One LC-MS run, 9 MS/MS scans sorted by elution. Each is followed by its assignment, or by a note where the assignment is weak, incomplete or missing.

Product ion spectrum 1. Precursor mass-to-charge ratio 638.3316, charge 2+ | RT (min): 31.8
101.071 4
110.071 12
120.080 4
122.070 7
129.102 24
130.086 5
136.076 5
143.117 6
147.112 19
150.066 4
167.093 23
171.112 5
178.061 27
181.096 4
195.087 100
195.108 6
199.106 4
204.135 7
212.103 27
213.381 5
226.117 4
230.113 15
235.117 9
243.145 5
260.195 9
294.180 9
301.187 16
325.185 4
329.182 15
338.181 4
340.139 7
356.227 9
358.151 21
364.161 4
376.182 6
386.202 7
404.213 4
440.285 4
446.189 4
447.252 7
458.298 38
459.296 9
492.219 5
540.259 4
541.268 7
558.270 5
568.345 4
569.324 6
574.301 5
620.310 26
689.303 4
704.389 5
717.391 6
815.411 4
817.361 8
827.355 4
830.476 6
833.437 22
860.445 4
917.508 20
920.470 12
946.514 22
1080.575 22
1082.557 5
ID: GHYSLMQPTIK as its M+1 isotope
Probability correct: 99%
Molecular formula: C57H91N15O16S
Monoisotopic mass: 1273.6489 Da
Backbone bonds with an ion: 8 of 10
Measured neutral mass: 1274.649 Da (M+1 peak)
Peak labels: imm. Q 101.071 | imm. H 110.071 | y1-H2O 129.102 | y1-NH3 130.086 | imm. Y 136.076 | y1 147.112 | a2 167.093 | int(PT-CO) 171.112 | int(PT-H2O) 181.096 | b2 195.087 | int(PT) 199.106 | int(QP) 226.117 | y2 260.195 | b3-H2O 340.139 | b3 358.151 | y4-H2O 440.285 | y4 458.298 | b5-H2O 540.259 | b5 558.270 | y5-H2O 568.345 | y5-NH3 569.324 | b6 689.303 | y6 717.391 | b7 817.361 | y7 830.476 | y8 917.508 | y9 1080.575

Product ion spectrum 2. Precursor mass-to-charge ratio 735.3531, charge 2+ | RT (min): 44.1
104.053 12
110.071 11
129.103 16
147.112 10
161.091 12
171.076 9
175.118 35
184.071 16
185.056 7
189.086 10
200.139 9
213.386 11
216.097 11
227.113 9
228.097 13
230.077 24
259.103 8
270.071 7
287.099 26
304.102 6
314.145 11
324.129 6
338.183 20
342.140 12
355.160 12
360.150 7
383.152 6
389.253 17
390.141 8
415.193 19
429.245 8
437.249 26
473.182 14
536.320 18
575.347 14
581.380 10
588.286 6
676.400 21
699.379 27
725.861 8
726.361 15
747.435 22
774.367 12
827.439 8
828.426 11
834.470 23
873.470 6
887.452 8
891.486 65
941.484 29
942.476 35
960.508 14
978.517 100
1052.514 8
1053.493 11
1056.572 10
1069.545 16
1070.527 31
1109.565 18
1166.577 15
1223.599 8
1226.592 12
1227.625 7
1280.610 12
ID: NDGLQN(deam)QYVVYR
Probability correct: 45%
Other candidates: NDGLQNQ(deam)YVVYR 25%; NDGLQ(deam)NQYVVYR 25%
Too few site-determining ions to place the modification firmly.
Measured neutral mass: 1468.692 Da
Peak labels under the best match: y1 175.118 | b2 230.077 | a3 259.103 | b3-NH3 270.071 | b3 287.099 | y2 338.183 | b4-NH3 383.152 | y3 437.249 | y4 536.320 | y5 699.379 | y6 827.439 | y7 942.476 | y8-NH3 1053.493 | y8 1070.527 | y9-NH3 1166.577 | y10-NH3 1223.599

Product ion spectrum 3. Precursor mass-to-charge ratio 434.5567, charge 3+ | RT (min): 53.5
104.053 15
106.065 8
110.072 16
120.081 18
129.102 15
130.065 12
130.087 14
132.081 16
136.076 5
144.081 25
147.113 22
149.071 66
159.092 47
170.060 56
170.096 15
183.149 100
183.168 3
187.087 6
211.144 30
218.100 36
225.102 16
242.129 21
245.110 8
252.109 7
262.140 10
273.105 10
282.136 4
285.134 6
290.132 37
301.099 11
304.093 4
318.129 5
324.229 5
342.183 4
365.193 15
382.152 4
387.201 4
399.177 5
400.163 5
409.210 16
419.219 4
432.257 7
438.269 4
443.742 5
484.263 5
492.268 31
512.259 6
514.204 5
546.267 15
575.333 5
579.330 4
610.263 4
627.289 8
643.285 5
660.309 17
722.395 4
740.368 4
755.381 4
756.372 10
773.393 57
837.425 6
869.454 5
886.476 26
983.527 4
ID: WMPILNHFDK as its M+1 isotope
Probability correct: 99%
Molecular formula: C62H89N15O14S
Monoisotopic mass: 1299.6434 Da
Backbone bonds with an ion: 8 of 9
Measured neutral mass: 1300.648 Da (M+1 peak)
Peak labels: imm. M 104.053 | imm. H 110.072 | imm. F 120.081 | y1-H2O 129.102 | y1-NH3 130.087 | y1 147.113 | imm. W 159.092 | int(PI-CO) 183.149 | int(PI) 211.144 | y2-NH3 245.110 | int(NH) 252.109 | y2 262.140 | int(HF) 285.134 | a2 290.132 | b2 318.129 | int(PIL) 324.229 | int(MPI) 342.183 | int(LNH) 365.193 | y6 2+ 387.201 | int(NHF) 399.177 | int(HFD) 400.163 | y3 409.210 | int(PILN) 438.269 | y7 2+ 443.742 | y8 2+ 492.268 | int(LNHF) 512.259 | int(NHFD) 514.204 | y4 546.267 | int(PILNH) 575.333 | y5-NH3 643.285 | y5 660.309 | int(PILNHF) 722.395 | y6-NH3 756.372 | y6 773.393 | y7-NH3 869.454 | y7 886.476 | y8 983.527

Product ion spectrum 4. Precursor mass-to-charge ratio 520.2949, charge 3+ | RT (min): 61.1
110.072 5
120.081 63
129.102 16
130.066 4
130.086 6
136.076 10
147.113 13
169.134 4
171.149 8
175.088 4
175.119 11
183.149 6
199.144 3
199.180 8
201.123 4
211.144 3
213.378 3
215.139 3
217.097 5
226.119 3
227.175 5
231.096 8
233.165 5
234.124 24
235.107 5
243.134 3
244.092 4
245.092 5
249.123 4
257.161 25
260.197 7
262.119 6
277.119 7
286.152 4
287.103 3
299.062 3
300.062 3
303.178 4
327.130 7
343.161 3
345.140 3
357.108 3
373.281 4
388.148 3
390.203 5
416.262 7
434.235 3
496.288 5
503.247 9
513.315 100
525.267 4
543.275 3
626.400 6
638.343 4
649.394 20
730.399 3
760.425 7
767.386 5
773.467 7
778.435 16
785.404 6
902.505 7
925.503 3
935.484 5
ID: VVNETIEFIPLQR as its M+1 isotope
Probability correct: 99%
Molecular formula: C71H116N18O21
Monoisotopic mass: 1556.8562 Da
Backbone bonds with an ion: 9 of 12
Measured neutral mass: 1557.863 Da (M+1 peak)
Peak labels: imm. F 120.081 | a2 171.149 | y1 175.119 | int(IP-CO) 183.149 | b2 199.144 | int(IP) 211.144 | int(TI) 215.139 | int(ET) 231.096 | int(IE) 243.134 | int(NE) 244.092 | int(EF-CO) 249.123 | y4 2+ 257.161 | int(EF) 277.119 | y2-NH3 286.152 | y2 303.178 | int(NET-H2O) 327.130 | int(VNE) 343.161 | int(NET) 345.140 | int(IEF) 390.203 | y3 416.262 | y4-NH3 496.288 | y4 513.315 | b5-H2O 525.267 | b5 543.275 | y5 626.400 | b7-H2O 767.386 | y6 773.467 | b7 785.404 | y7 902.505

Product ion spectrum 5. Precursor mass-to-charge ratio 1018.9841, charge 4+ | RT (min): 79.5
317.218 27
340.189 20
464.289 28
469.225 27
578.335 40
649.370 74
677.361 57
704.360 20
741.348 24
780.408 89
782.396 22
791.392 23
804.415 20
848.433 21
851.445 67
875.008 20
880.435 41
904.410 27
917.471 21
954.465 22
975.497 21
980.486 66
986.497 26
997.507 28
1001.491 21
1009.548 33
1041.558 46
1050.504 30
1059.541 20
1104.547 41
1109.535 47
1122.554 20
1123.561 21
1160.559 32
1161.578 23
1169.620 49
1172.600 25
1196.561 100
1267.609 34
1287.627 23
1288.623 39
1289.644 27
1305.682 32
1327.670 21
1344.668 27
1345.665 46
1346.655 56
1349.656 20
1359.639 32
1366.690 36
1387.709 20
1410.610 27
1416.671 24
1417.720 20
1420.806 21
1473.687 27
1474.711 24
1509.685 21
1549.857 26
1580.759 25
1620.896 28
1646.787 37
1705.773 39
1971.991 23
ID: AKNWGFTGLEYVSQLYNPELESANYSEEAMANFVAK as its M+2 isotope
Probability correct: 90%
Other candidates: AKNWGFTGLEYVSQLYN(deam)PELESANYSEEAMANFVAK as its M+1 isotope 5%
A deamidated peptide is hard to tell from a heavier isotope of the unmodified one.
Molecular formula: C184H268N44O59S
Monoisotopic mass: 4069.9044 Da
Backbone bonds with an ion: 18 of 35
Measured neutral mass: 4071.907 Da (M+2 peak)
Peak labels under the best match: y3 317.218 | int(PEL) 340.189 | y4 464.289 | y5 578.335 | y6 649.370 | b6 704.360 | y7 780.408 | b14-H2O 2+ 782.396 | b14 2+ 791.392 | y8 851.445 | b9 975.497 | y9 980.486 | b17 2+ 986.497 | y19 2+ 1050.504 | b10 1104.547 | y10 1109.535 | y11 1196.561 | b11 1267.609 | b12-NH3 1349.656 | y12 1359.639 | b12 1366.690 | y13 1473.687 | b17 1971.991

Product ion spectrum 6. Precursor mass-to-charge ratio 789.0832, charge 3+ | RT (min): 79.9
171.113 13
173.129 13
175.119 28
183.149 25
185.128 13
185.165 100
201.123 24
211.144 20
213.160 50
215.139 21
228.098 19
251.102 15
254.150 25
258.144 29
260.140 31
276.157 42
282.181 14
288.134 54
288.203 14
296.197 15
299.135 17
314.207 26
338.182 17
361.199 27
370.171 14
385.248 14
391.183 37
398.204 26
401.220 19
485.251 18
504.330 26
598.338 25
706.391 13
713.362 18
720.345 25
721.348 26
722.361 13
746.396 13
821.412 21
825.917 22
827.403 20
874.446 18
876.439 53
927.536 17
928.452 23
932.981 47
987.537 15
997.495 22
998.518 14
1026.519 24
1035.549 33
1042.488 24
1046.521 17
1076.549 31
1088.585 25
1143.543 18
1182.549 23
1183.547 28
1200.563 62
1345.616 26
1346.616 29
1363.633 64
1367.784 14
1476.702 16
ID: VITWLTGFDDKTIQELIDEK as its M+1 isotope
Probability correct: 99%
Molecular formula: C108H170N24O35
Monoisotopic mass: 2363.2260 Da
Backbone bonds with an ion: 11 of 19
Measured neutral mass: 2364.228 Da (M+1 peak)
Peak labels: a2 185.165 | b2 213.160 | y2-H2O 258.144 | y2 276.157 | b3-H2O 296.197 | b3 314.207 | y3 391.183 | int(ITW) 401.220 | y6 746.396 | y14 2+ 825.917 | y7 874.446 | y15 2+ 876.439 | y16 2+ 932.981 | y8 987.537 | y18 2+ 1076.549 | y9 1088.585

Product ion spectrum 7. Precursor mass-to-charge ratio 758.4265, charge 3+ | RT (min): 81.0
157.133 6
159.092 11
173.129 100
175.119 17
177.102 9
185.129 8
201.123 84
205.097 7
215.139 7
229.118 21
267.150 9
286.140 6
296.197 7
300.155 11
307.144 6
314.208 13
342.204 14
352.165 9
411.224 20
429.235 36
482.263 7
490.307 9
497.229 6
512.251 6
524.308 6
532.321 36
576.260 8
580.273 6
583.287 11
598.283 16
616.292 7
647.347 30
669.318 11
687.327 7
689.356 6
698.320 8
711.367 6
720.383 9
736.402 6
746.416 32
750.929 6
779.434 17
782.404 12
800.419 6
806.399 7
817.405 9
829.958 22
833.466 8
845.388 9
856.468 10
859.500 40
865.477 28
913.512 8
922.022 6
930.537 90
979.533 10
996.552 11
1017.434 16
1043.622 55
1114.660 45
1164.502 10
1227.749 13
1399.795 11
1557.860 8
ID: SILDIATGTGDLAIALVDTGAKR as its M+2 isotope
Probability correct: 99%
Molecular formula: C98H171N27O34
Monoisotopic mass: 2270.2482 Da
Backbone bonds with an ion: 17 of 22
Measured neutral mass: 2272.258 Da (M+2 peak)
Peak labels: int(IA-CO) 157.133 | a2 173.129 | y1 175.119 | int(IA) 185.129 | b2 201.123 | int(LD) 229.118 | int(GDL) 286.140 | b3-H2O 296.197 | int(DIA) 300.155 | b3 314.208 | int(ILD) 342.204 | b4-H2O 411.224 | b4 429.235 | b5-H2O 524.308 | y5 532.321 | y6 647.347 | y7 746.416 | y15 2+ 750.929 | y16 2+ 779.434 | y17 2+ 829.958 | y18-H2O 2+ 856.468 | y8 859.500 | y18 2+ 865.477 | y9-NH3 913.512 | y19 2+ 922.022 | y9 930.537 | y20 2+ 979.533 | y10 1043.622 | y11 1114.660 | y12 1227.749 | y14 1399.795 | y16 1557.860

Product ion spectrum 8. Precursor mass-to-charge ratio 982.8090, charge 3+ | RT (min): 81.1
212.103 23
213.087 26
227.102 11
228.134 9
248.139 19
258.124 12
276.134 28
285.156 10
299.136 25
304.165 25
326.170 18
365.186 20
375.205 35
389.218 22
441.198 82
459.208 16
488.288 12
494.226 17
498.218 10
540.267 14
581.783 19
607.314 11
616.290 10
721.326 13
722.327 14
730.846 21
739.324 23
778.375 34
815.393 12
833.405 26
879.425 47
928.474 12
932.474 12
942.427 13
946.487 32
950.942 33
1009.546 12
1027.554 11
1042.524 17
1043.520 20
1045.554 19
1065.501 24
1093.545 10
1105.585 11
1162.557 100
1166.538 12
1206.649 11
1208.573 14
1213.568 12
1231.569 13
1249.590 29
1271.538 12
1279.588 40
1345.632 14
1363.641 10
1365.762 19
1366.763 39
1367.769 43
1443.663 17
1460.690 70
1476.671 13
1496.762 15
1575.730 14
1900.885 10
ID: GVFAITDELVPDLDPNSPWTGNIESMK as its M+1 isotope
Probability correct: 99%
Molecular formula: C131H201N31O44S
Monoisotopic mass: 2944.4164 Da
Backbone bonds with an ion: 17 of 26
Measured neutral mass: 2945.405 Da (M+1 peak)
Peak labels: int(PN) 212.103 | int(PD) 213.087 | int(NI) 228.134 | int(GNI) 285.156 | int(PNS) 299.136 | b3 304.165 | int(PDL) 326.170 | y3 365.186 | b4 375.205 | int(PDLD) 441.198 | int(ITDE) 459.208 | b5 488.288 | y4 494.226 | y10 2+ 581.783 | y5 607.314 | y11-H2O 2+ 616.290 | y13-NH3 2+ 722.327 | y13 2+ 730.846 | y7 778.375 | b8-H2O 815.393 | b8 833.405 | y8 879.425 | b9-H2O 928.474 | y17-NH3 2+ 942.427 | b9 946.487 | y17 2+ 950.942 | b10-H2O 1027.554 | b10 1045.554 | y9 1065.501 | y10 1162.557 | y11-H2O 1231.569 | y11 1249.590 | y12-H2O 1345.632 | y12 1363.641 | y13-NH3 1443.663 | y13 1460.690 | y14 1575.730 | y17 1900.885

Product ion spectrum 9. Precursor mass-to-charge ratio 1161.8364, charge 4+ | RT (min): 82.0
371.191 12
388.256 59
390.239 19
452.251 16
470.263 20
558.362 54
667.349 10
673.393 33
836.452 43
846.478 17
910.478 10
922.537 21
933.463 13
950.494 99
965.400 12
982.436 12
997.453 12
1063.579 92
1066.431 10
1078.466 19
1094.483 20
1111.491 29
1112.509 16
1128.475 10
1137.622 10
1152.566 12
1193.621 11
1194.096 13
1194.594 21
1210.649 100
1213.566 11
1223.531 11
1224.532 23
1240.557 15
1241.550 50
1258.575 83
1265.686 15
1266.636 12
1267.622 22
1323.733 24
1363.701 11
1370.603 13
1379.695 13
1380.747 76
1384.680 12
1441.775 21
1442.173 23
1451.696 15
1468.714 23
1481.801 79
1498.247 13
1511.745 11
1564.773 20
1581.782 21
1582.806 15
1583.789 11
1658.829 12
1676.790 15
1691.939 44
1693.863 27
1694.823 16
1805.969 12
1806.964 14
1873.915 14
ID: LYLYNSENNFPLINQNTEQNNLEANPITGLFLNYDGILQK as its M+2 isotope
Probability correct: 60%
Other candidates: LYLYNSENNFPLINQNTEQNNLEAN(deam)PITGLFLNYDGILQK as its M+1 isotope 10%; none of these 30%
A deamidated peptide is hard to tell from a heavier isotope of the unmodified one.
Measured neutral mass: 4643.316 Da (M+2 peak)
Peak labels under the best match: y3 388.256 | b3 390.239 | y5 558.362 | b5 667.349 | y6 673.393 | y7 836.452 | y15 2+ 846.478 | y8-NH3 933.463 | y8 950.494 | y9 1063.579 | b9-NH3 1094.483 | y10-NH3 1193.621 | y10 1210.649 | b10-H2O 1240.557 | b10-NH3 1241.550 | b10 1258.575 | y11 1323.733 | y12 1380.747 | b12-NH3 1451.696 | b12 1468.714 | y13 1481.801 | b13-NH3 1564.773 | y15 1691.939 | y16 1805.969 | y16 iso1 1806.964

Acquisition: The sample derives from Maribacter sp. MAR_2009_72. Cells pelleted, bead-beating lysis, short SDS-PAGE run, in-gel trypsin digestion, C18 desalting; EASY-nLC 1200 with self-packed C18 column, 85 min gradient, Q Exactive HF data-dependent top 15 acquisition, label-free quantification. Sample conditions: strain: MAR_2009_72 (DSM 29384); material: cells; medium: HaHa_100V with 0.3 g/L casamino acids; treatment: galactose; dose: 2 g/L; time: harvest at OD600 0.25. For digestion, trypsin was used. Fragmentation by HCD; spectra measured on Q Exactive HF.